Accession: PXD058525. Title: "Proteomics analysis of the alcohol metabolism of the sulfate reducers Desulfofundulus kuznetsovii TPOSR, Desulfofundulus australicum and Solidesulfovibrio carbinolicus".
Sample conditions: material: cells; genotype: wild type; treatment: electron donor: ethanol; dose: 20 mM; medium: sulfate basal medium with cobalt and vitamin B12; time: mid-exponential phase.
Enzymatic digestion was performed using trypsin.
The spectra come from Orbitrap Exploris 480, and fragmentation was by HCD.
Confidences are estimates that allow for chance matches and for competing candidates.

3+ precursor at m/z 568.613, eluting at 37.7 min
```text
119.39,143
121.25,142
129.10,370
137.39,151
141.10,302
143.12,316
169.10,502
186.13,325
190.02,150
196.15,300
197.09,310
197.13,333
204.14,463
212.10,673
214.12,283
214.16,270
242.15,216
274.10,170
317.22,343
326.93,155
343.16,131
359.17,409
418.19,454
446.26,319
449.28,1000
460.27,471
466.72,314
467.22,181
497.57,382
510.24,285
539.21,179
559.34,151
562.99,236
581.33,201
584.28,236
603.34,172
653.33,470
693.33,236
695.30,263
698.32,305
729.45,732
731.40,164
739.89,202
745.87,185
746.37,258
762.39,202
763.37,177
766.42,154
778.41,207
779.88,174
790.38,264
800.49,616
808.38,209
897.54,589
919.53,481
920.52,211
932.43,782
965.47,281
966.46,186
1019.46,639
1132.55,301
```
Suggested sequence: VNPNFISPHNFMMR (firm)
Mods: none
Monoisotopic mass: 1702.8072 Da
Bonds covered: 7 of 13
Precursor neutral mass: 1702.817 Da
Peptide ends: one end was not made by the enzyme
Residues whose order the peaks leave open: V1-N2, P3-F5, F11-R14
Labelled peaks:
```text
119.39,143 <?>
121.25,142 <?>
129.10,370 <?>
137.39,151 <?>
141.10,302 <?>
143.12,316 <?>
169.10,502 <?>
186.13,325 <a2>
190.02,150 <?>
196.15,300 <?>
197.09,310 <b2-NH3>
197.13,333 <?>
204.14,463 <?>
212.10,673 <?>
214.12,283 <b2>
214.16,270 <?>
242.15,216 <?>
274.10,170 <?>
317.22,343 <?>
326.93,155 <?>
343.16,131 <?>
359.17,409 <internal PNF>
418.19,454 <y6(2+)>
446.26,319 <?>
449.28,1000 <?>
460.27,471 <?>
466.72,314 <y7(2+)>
467.22,181 <?>
497.57,382 <y12(3+)>
510.24,285 <y8(2+)>
539.21,179 <?>
559.34,151 <?>
562.99,236 <?>
581.33,201 <?>
584.28,236 <y4>
603.34,172 <?>
653.33,470 <?>
693.33,236 <?>
695.30,263 <?>
698.32,305 <y5>
729.45,732 <?>
731.40,164 <?>
739.89,202 <?>
745.87,185 <y12(2+)>
746.37,258 <y12(2+) iso1>
762.39,202 <?>
763.37,177 <?>
766.42,154 <?>
778.41,207 <?>
779.88,174 <?>
790.38,264 <?>
800.49,616 <?>
808.38,209 <?>
897.54,589 <?>
919.53,481 <?>
920.52,211 <?>
932.43,782 <y7>
965.47,281 <?>
966.46,186 <?>
1019.46,639 <y8>
1132.55,301 <y9>
```